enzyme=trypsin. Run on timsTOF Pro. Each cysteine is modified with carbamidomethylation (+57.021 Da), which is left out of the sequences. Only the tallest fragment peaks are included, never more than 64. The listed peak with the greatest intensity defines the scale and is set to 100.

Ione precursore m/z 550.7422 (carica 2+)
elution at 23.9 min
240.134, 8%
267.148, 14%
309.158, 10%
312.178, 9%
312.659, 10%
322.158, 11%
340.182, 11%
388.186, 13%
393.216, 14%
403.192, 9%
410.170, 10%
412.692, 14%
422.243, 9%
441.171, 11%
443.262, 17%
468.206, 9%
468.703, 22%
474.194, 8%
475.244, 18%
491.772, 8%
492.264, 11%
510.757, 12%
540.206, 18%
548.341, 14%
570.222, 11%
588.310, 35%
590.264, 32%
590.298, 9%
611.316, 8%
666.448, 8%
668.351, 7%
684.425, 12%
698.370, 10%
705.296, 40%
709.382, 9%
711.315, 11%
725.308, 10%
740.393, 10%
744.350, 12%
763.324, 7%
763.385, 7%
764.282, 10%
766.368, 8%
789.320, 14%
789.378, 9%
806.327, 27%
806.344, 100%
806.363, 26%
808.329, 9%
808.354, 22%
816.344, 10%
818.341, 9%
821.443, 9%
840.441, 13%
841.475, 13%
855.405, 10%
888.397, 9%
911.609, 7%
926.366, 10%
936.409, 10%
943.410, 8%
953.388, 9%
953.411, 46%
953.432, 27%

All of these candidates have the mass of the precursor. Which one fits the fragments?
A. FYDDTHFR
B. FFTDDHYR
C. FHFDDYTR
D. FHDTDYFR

FFTDDHYR, candidate B. Matches among the b and y ions: 2 for A, 6 for B, 3 for C and 3 for D.

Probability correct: 0.99
Peaks accounted for:
* 267.148 = a(2)+
* 468.206 = y(7)-H2O++
* 468.703 = y(7)-NH3++
* 475.244 = y(3)+
* 590.264 = y(4)+
* 705.296 = y(5)+
* 789.320 = y(6)-NH3+
* 806.344 = y(6)+
* 926.366 = b(7)+
* 953.411 = y(7)+